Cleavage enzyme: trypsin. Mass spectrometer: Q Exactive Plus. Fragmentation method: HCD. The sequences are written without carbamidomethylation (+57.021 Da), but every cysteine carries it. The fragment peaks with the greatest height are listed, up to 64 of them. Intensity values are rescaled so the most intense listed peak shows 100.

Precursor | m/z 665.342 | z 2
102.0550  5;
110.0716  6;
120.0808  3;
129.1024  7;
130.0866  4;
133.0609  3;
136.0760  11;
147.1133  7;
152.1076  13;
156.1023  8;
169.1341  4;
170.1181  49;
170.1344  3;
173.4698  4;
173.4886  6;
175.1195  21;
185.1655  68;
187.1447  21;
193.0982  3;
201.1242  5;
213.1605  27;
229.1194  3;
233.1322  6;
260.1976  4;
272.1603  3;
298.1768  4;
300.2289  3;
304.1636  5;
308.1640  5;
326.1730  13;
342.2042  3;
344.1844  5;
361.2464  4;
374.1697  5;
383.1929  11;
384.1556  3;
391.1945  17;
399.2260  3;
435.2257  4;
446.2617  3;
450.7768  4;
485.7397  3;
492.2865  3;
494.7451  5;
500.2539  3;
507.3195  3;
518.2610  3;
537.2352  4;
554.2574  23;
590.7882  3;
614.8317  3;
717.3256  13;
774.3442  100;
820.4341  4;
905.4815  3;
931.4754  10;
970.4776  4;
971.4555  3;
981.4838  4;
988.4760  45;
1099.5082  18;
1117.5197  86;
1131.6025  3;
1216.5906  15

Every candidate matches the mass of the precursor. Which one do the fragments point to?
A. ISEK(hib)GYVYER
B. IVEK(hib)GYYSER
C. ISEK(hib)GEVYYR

Choice B, IVEK(hib)GYYSER. Looking at matched b and y ions, we get 4 for A, 12 for B and 3 for C.

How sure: probable
Matched peaks: 175.1195 is y1+; 304.1636 is y2+; 391.1945 is y3+; 554.2574 is y4+; 717.3256 is y5+; 774.3442 is y6+; 988.4760 is y7+; 494.7451 is y7++; 1117.5197 is y8+; 1216.5906 is y9+; 213.1605 is b2+; 342.2042 is b3+; 374.1697 is y3-NH3+; 537.2352 is y4-NH3+; 971.4555 is y7-NH3+; 485.7397 is y7-H2O++; 1099.5082 is y8-H2O+; 298.1768 is b5-H2O++; 185.1655 is a2+; 201.1242 is internal VE-CO; 229.1194 is internal VE; 272.1603 is internal K(hib)G; 326.1730 is internal EK(hib)-H2O; 344.1844 is internal EK(hib); 384.1556 is internal GYY; 435.2257 is internal K(hib)GY; 102.0550 is immonium E; 136.0760 is immonium Y